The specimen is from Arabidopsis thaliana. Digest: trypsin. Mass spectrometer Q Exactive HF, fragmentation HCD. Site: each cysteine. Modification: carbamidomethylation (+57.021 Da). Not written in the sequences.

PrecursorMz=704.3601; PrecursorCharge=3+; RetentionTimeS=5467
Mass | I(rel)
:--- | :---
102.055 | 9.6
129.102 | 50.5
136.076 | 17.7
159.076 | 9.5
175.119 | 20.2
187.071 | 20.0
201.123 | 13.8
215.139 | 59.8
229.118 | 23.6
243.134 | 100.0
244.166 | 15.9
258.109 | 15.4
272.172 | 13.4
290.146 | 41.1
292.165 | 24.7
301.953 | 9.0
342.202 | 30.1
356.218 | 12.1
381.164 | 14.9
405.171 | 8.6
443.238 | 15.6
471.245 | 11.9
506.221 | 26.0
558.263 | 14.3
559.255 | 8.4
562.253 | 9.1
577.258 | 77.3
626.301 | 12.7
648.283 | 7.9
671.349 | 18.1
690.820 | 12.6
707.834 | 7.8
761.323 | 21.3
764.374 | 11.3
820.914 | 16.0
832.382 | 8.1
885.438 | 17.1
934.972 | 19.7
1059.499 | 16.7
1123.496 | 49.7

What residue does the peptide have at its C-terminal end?
That is lysine (K).

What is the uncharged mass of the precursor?
From (m/z − 1.00728) × 3 we get 2110.058 Da.

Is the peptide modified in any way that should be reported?
Yes. On the peptide: oxidation on M15.

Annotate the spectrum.
102.055 is immonium E, 129.102 is y(1)-H2O, 136.076 is immonium Y, 201.123 is int(EV-CO), 215.139 is a(2), 229.118 is int(EV), 243.134 is b(2), 244.166 is y(2), 292.165 is int(YK), 342.202 is b(3), 356.218 is int(ELL), 471.245 is b(4), 562.253 is y(9)++, 626.301 is y(10)++, 707.834 is y(11)++, 764.374 is y(12)++, 820.914 is y(13)++, 885.438 is y(14)++, 934.972 is y(15)++, 1059.499 is y(9)-CH4SO, 1123.496 is y(9)

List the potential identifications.
#1 LEVELLYKPFTEEEM[Oxidation]PK: high

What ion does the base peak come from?
Peak m/z 243.134 -> b(2): the first 2 residues (LE), charge 1+.